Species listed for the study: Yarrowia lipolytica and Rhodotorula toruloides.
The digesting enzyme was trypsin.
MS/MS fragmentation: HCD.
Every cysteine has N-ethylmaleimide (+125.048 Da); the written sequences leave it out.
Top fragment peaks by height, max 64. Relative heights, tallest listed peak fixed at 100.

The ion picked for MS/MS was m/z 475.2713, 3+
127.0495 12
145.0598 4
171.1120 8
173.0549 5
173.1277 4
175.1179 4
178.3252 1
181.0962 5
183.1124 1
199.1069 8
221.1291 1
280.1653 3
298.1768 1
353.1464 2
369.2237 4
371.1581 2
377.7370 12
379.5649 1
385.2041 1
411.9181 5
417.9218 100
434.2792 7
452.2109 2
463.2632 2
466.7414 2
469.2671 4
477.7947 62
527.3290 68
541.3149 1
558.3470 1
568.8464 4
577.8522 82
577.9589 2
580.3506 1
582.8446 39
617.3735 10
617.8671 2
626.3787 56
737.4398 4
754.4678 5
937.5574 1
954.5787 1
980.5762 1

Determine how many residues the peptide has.
The peptide has 13 residues.

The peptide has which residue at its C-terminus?
Arginine, symbol R.

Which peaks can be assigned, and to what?
175.1179 y1 +R, 558.3470 y4 +NLR, 754.4678 y6 +PV, 377.7370 y6++, 434.2792 y7++ +L, 954.5787 y8 +S, 477.7947 y8++, 527.3290 y9++ +V, 577.8522 y10++ +T, 626.3787 y11++ +P, 417.9218 y11+++, 173.0549 b2 +GD, 371.1581 b4 +PT, 541.3149 y4-NH3, 737.4398 y6-NH3, 369.2237 y6-NH3++, 937.5574 y8-NH3, 568.8464 y10-H2O++, 617.3735 y11-H2O++, 617.8671 y11-NH3++, 353.1464 b4-H2O, 452.2109 b5-H2O, 145.0598 a2, 469.2671 p-H2O+++, 171.1120 internal-PT-CO, 181.0962 internal-PT-H2O, 199.1069 internal-PT, 280.1653 internal-PTV-H2O, 298.1768 internal-PTV, 385.2041 internal-PTVS

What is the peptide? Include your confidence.
GDPTVSLPVNLRR [99%]